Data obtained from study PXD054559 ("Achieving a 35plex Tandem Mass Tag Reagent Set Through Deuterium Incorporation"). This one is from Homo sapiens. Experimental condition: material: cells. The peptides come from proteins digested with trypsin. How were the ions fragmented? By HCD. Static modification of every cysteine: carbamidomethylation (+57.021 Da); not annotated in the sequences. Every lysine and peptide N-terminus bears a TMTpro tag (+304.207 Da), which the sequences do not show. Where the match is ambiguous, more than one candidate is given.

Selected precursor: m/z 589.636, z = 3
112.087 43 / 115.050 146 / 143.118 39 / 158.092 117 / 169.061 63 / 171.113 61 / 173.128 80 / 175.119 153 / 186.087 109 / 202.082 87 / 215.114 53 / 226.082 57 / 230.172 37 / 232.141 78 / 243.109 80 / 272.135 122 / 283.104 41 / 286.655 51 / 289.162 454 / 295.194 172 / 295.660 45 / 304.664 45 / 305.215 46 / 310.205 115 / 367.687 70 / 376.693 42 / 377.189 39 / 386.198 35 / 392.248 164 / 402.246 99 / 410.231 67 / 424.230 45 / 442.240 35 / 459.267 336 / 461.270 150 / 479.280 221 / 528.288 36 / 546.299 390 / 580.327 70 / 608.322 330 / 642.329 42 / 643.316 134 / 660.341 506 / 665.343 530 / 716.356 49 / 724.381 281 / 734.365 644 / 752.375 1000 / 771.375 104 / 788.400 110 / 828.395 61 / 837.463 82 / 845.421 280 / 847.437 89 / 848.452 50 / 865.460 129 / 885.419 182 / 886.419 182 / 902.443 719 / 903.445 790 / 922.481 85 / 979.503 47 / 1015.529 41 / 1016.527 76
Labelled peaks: imm. R-NH3 (112.087) | internal-GG (115.050) | internal-LG-CO (143.118) | y1-NH3 (158.092) | internal-LG (171.113) | y1 (175.119) | internal-GQ (186.087) | internal-NS (202.082) | y2-NH3 (215.114) | y2 (232.141) | internal-QN (243.109) | y3-NH3 (272.135) | y3 (289.162) | whole tag (305.215) | b1 (392.248) | y4 (402.246) | y5-NH3 (442.240) | y5 (459.267) | b2-H2O (461.270) | b2 (479.280) | y6-H2O (528.288) | y6 (546.299) | a3 (580.327) | b3 (608.322) | y7-H2O (642.329) | y7-NH3 (643.316) | y7 (660.341) | b4 (665.343) | a5 (724.381) | b5-H2O (734.365) | b5 (752.375) | y8-NH3 (771.375) | y8 (788.400) | y9-NH3 (828.395) | a6 (837.463) | y9 (845.421) | b6 (865.460) | y10-NH3 (885.419) | y10-NH3 M+1 (886.419) | y10 (902.443) | y10 M+1 (903.445) | b7 (922.481) | b8 (979.503) | y11 (1015.529)
Candidate sequences:
1. SSEGSLGGQNSGIGGR (almost certain, 99%)
Modified residues: only the fixed ones
Chemical formula: C64[13C]7H120N22[15N]2O28
Calculated mass: 1765.8879 Da
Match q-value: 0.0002
Protein's organism: Homo sapiens
Neutral mass: 1765.886 Da
Order not shown by the fragments: none